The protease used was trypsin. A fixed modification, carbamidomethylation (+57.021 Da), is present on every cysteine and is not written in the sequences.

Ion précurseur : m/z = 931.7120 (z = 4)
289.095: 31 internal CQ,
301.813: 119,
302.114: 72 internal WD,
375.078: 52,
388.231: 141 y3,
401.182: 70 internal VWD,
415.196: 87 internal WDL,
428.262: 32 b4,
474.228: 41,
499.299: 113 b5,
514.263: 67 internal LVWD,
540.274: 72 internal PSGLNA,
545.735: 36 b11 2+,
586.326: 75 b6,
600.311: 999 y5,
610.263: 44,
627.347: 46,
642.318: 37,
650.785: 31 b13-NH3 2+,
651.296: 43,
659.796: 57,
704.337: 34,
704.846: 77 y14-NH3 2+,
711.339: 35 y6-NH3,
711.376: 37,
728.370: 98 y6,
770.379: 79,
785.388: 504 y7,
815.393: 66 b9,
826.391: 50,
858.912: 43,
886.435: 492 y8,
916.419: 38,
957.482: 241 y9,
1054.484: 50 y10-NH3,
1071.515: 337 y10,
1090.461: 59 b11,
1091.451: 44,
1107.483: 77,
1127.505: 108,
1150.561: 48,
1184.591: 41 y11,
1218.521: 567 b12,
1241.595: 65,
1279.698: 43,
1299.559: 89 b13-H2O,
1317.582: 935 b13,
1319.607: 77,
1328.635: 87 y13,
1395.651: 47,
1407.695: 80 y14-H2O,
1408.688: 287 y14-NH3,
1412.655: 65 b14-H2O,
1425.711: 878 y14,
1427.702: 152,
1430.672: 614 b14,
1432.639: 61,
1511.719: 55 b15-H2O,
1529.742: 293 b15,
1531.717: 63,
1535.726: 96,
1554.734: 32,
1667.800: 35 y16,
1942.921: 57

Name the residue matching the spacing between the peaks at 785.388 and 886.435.
The gap is 101.047, which matches threonine (T), residue mass 101.048.

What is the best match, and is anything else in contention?
RGTLASGGDDCQVLVWDLLNQPSGLNATGQPDNVR [99%]

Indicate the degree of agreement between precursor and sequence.
Error +3.2 ppm vs. calculated m/z 931.7090.